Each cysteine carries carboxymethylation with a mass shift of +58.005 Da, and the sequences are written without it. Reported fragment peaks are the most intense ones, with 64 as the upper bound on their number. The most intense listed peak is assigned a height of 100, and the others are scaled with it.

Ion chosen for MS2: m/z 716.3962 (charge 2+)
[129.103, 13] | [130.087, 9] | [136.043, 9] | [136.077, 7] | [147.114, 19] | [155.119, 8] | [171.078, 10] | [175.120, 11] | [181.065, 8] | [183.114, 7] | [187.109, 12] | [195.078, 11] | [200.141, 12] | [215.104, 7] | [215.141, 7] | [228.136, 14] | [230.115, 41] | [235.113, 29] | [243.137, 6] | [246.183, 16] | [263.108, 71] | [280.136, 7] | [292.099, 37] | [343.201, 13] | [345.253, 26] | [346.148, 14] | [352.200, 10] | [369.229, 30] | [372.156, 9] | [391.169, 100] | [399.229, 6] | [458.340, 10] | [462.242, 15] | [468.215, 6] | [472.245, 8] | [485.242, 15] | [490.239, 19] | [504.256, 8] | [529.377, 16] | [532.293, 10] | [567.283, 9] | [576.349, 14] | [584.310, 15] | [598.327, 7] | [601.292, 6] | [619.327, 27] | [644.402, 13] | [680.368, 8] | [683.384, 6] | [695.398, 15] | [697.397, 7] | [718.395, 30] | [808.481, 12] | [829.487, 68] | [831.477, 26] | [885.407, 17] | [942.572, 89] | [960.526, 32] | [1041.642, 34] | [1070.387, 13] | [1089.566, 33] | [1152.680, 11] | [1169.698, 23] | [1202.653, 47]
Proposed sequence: VM(+31.99)QVLNADAIVVK, 90%
PTMs: dioxidation on M2 | Precursor mass error: -1.7 ppm | Share of listed intensity explained: 55% | Cleavages seen: 10 of 12 | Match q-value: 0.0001 | Neutral mass: 1430.778 Da | Stretches of unproven order: V1-M2, N6-A7
Peaks accounted for: y1-H2O (129.103) | y1-NH3 (130.087) | y1 (147.114) | QV-CO internal (200.141) | QV internal (228.136) | a2 (235.113) | y2 (246.183) | b2 (263.108) | M(+31.99)Q internal (292.099) | y3 (345.253) | NADA internal (372.156) | b3 (391.169) | DAIV internal (399.229) | y4 (458.340) | a4 (462.242) | b4 (490.239) | M(+31.99)QVL internal (504.256) | y5 (529.377) | y11-H2O²⁺ (576.349) | y6 (644.402) | y8 (829.487) | y9 (942.572) | y10 (1041.642) | y11-NH3 (1152.680) | y11 (1169.698)

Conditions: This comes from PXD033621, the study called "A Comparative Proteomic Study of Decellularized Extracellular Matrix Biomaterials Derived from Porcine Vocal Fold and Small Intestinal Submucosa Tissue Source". The sample was taken from Sus scrofa. The sample: material: small intestinal submucosa; treatment: decellularized (commercial). For digestion, trypsin was used. Analysis was carried out on Orbitrap Fusion.